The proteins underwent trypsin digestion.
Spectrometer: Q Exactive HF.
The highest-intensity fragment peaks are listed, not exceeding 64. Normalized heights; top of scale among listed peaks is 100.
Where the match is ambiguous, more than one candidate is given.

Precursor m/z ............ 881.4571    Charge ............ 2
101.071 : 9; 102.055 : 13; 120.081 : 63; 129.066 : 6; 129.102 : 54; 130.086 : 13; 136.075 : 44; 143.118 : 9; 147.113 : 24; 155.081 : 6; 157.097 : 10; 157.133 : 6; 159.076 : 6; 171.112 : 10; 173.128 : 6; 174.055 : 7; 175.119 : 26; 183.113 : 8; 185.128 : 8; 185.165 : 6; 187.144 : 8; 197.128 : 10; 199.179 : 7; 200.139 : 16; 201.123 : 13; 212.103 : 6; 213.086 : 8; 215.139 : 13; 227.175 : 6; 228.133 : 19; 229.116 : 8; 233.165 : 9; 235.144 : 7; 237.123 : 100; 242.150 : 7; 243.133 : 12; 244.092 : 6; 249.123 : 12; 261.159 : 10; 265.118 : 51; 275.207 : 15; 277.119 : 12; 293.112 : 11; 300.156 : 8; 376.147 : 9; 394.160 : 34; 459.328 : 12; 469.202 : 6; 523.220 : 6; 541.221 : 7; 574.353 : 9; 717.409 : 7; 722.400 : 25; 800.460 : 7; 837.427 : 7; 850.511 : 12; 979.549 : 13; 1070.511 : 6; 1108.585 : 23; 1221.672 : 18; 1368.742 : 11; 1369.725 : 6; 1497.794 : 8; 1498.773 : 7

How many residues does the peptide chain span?
It contains 14 residues.

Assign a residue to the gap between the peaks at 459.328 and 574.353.
Gap of 115.025 observed, consistent with residue mass 115.027 for aspartate (D).

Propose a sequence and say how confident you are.
TYQ[+0.9840]FLQ[+0.9840]EYLDAIKK
Chance of being right: 99%
Lower-ranked matches: -

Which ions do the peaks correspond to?
102.055 [imm E], 120.081 [imm F], 129.102 [y1-H2O], 130.086 [y1-NH3], 136.075 [imm Y], 147.113 [y1], 157.133 [int. AI-CO], 185.128 [int. AI], 201.123 [int. LD-CO], 215.139 [int. LQ[+0.9840]-CO], 229.116 [int. LD], 233.165 [int. FL-CO], 237.123 [a2], 243.133 [int. LQ[+0.9840]], 249.123 [int. Q[+0.9840]F-CO], 261.159 [int. FL], 265.118 [b2], 275.207 [y2], 277.119 [int. Q[+0.9840]F], 293.112 [int. YQ[+0.9840]], 300.156 [int. LDA], 376.147 [b3-H2O], 394.160 [b3], 459.328 [y4], 523.220 [b4-H2O], 574.353 [y5], 850.511 [y7], 979.549 [y8], 1108.585 [y9], 1221.672 [y10], 1368.742 [y11], 1497.794 [y12]

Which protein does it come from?
Serpin B4 (SERPINB4, P48594), residues 112 to 125.

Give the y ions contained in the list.
y1, y2, y4, y5, y7, y8, y9, y10, y11 and y12.